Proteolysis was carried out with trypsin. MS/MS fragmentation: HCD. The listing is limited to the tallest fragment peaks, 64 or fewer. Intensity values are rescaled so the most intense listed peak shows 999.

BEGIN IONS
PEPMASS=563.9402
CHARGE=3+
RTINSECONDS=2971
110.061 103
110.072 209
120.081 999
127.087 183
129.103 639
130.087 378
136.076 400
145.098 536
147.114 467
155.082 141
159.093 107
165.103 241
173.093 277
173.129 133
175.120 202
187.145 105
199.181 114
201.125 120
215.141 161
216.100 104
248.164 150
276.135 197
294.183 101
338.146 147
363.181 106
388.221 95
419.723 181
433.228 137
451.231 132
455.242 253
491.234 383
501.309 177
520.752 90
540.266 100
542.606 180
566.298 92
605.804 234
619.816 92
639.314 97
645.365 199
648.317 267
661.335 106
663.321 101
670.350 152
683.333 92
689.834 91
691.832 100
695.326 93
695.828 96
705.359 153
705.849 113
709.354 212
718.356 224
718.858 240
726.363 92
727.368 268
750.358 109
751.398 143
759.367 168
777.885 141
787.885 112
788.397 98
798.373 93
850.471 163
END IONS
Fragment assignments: -
Best match: no confident match
Observed mass: 1688.799 Da